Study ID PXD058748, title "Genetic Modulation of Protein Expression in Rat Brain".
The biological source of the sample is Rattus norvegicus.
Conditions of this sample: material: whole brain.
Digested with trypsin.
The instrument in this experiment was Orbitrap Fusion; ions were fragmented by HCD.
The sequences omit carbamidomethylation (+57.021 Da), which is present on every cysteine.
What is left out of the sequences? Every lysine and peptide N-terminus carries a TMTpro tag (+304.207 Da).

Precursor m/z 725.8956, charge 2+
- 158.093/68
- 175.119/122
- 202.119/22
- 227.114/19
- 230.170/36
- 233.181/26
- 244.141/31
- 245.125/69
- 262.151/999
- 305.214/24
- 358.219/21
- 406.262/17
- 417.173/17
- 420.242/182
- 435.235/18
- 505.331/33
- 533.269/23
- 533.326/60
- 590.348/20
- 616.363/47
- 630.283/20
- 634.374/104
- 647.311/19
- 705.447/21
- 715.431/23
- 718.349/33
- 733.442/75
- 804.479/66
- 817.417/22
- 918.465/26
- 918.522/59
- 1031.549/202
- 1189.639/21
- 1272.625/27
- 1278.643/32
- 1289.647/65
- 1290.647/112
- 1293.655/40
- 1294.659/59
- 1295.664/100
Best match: DLTVANVGDSR 0.99
Chemical formula: C54[13C]7H104N16[15N]2O22; Theoretical neutral mass: 1449.7748 Da; Mass error: +1.3 ppm; Matched intensity: 79%; Cleavages seen: 8 of 10; Protein match: Protein phosphatase 1L (Ppm1l, A6J5N2); Residues: 204-214; Protein's organism: Rattus norvegicus; Observed mass: 1449.777 Da
Assignments:
  262.15 y2
  1031.55 y10
  420.24 b1
  175.12 y1
  634.37 b3
  733.44 b4
  245.13 y2-NH3
  158.09 y1-NH3
  804.48 b5
  533.33 b2
  918.52 b6
  616.36 b3-H2O
  718.35 y7
  505.33 a2
  244.14 y2-H2O
  918.47 y9
  305.21 tag ion
  715.43 b4-H2O
  533.27 y5
  817.42 y8
  705.45 a4
  1189.64 b9
  630.28 y6-NH3
  647.31 y6
  417.17 y4-NH3